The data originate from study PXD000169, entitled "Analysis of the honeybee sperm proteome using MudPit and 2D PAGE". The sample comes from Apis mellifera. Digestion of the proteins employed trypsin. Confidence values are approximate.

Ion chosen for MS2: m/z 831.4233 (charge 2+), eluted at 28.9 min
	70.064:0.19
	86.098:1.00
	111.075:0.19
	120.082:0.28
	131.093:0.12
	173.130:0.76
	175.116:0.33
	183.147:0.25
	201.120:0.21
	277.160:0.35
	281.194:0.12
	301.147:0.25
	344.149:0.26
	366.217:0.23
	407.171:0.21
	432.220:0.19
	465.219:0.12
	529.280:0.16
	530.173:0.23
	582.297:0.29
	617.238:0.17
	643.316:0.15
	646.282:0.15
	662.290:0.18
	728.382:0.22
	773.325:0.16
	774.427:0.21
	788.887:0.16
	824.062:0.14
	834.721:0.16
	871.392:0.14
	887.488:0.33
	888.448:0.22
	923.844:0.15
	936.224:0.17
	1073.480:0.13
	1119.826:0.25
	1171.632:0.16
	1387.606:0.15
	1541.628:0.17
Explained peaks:
175.12,y1
774.43,y6
887.49,y7
1171.63,y10
344.15,b3
662.29,b6
888.45,b8
871.39,b8-NH3
432.22,int LFNG
86.10,L/I immonium
120.08,F immonium
ID: DDLFNGIIKDLNER (0.85)
PTMs: none; Chemical formula: C72H116N20O25; Theoretical neutral mass: 1660.8420 Da; Precursor mass error: -6.0 ppm; Share of listed intensity explained: 35%; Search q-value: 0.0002; Protein match: Uncharacterized protein LOC100578562 (100578562, A0A7M7G9M4); Protein positions: 124-137; Precursor neutral mass: 1660.832 Da; Cleavage: one end was not made by the enzyme; Stretches of unproven order: D1-L3, N5-G6, K9-E13